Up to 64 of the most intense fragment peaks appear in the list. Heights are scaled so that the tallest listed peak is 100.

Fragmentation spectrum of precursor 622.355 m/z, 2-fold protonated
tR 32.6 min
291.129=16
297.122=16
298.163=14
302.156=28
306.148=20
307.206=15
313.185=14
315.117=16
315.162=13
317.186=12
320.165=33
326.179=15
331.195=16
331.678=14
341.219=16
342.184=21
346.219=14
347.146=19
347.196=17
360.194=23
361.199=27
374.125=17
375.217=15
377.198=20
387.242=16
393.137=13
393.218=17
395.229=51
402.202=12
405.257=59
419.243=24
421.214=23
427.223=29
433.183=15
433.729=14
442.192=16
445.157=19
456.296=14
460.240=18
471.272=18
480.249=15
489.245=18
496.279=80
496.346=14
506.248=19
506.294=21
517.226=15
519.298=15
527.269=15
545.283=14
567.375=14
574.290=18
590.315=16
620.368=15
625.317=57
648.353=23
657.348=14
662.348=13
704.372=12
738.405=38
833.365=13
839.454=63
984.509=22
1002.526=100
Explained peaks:
| m/z | ion |
|---|---|
| 361.199 | y6-NH3++ |
| 387.242 | b3-H2O |
| 393.218 | int KYT |
| 395.229 | y3 |
| 405.257 | b3 |
| 496.279 | y4 |
| 506.294 | b4 |
| 625.317 | y5 |
| 738.405 | y6 |
| 839.454 | y7 |
| 984.509 | y8-H2O |
| 1002.526 | y8 |
Ranked matches: {"IKYTIETFTK": 0.99}
Modifications: none
Chemical formula: C59H94N12O17
Calculated monoisotopic mass: 1242.6860 Da
Explained intensity: 38%
Protein: Mitochondrial ATP synthase (LOC123401843, A0A8I7BGF7)
Position in protein: 101-110
Taxon: Hordeum vulgare
Order not shown by the fragments: I1-K2, F8-K10

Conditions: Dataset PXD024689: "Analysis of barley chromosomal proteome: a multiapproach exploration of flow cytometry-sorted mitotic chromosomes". Biological source: Hordeum vulgare. Experimental condition: strain: Morex. enzyme=trypsin. Acquisition was done on maXis.